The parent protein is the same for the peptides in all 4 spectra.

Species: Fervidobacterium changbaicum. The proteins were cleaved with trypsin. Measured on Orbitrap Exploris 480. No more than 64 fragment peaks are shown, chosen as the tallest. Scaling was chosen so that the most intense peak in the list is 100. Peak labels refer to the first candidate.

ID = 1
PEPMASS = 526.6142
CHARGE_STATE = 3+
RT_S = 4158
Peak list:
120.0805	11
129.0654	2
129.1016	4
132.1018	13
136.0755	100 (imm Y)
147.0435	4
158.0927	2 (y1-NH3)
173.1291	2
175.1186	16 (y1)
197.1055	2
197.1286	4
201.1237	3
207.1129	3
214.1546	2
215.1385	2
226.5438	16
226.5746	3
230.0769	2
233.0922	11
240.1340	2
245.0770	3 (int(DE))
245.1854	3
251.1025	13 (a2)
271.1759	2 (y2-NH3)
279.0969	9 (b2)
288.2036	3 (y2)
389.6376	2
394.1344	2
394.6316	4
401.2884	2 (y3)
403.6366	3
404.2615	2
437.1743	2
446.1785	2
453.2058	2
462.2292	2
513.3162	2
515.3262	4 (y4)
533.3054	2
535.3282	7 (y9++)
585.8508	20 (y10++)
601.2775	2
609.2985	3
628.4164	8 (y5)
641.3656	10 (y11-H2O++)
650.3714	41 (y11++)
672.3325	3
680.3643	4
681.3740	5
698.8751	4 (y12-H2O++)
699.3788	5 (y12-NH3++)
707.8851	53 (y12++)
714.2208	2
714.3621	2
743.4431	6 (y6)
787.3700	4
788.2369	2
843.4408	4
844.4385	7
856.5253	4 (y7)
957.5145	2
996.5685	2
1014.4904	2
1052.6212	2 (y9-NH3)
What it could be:
  YDETGRIDLNILR: 99%

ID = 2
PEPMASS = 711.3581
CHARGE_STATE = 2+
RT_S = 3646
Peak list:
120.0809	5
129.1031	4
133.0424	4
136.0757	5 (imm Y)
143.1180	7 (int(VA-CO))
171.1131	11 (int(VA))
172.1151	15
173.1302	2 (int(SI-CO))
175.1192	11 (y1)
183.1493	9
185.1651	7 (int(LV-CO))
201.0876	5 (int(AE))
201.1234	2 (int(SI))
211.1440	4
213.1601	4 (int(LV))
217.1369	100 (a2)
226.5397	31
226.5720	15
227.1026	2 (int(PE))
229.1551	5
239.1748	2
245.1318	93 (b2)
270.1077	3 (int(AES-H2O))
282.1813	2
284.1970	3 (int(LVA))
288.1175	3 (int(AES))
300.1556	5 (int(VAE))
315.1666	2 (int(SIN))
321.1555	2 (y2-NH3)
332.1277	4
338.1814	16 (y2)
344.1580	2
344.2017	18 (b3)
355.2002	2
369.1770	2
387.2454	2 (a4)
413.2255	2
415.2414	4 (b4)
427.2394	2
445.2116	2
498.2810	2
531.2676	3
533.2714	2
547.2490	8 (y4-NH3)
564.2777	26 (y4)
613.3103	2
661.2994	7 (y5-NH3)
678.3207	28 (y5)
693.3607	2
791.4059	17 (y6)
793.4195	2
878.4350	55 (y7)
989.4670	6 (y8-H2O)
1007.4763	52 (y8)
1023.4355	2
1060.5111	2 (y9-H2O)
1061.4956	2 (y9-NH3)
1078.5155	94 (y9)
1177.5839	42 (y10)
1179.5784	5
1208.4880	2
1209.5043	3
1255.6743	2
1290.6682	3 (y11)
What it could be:
  MLVAESINPEYR: 99%

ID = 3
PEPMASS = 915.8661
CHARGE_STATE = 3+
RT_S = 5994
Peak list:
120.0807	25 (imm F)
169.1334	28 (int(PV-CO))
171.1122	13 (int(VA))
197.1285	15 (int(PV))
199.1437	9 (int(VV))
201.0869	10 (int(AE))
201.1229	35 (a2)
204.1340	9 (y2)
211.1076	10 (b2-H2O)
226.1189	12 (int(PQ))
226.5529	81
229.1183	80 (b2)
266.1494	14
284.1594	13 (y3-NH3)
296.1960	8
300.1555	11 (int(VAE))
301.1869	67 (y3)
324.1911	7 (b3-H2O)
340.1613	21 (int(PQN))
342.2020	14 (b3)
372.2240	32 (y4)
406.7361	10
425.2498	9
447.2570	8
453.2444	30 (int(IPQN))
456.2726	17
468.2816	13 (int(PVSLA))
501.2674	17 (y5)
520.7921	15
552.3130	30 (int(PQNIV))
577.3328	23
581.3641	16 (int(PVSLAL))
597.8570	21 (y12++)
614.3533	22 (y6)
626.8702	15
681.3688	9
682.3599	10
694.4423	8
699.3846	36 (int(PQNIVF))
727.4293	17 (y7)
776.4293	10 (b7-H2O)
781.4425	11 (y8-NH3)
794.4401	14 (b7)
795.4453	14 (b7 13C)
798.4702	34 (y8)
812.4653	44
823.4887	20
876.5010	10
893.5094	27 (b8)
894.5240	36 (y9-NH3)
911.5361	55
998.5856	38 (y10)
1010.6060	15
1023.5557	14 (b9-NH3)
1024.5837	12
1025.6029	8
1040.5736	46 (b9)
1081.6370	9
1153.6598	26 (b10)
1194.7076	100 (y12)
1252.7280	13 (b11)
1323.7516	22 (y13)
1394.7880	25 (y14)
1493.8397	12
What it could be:
  EVIPQNIVFIVVAEPVSLALLEAPGK: 98%

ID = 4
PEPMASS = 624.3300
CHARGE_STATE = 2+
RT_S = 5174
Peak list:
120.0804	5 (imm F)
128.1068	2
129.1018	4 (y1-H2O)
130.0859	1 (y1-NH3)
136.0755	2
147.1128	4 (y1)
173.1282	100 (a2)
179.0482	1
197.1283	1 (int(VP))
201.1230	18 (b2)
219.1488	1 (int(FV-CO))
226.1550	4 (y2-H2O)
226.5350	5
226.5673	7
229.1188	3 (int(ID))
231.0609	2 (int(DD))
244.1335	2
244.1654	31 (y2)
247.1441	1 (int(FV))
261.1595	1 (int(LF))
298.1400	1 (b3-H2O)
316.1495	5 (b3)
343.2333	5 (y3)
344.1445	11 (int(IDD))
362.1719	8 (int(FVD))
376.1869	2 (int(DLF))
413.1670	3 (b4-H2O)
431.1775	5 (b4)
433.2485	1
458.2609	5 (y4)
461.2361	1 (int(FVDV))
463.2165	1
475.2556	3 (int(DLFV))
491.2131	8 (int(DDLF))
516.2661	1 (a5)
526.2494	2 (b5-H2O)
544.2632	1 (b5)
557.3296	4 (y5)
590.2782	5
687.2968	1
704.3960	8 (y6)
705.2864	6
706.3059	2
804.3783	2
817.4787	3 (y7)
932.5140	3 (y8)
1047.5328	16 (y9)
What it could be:
  SIDDLFVDVPK: 99%

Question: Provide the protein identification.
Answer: Probable glycine dehydrogenase (decarboxylating) subunit 1 (gcvPA, A0ABX5QQR5).

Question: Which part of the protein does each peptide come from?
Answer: SIDDLFVDVPK (23-33), MLVAESINPEYR (154-165), YDETGRIDLNILR (184-196), EVIPQNIVFIVVAEPVSLALLEAPGK (225-250).

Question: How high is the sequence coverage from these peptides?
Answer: Of the 441 residues in the protein, the peptides cover 62, or 14%.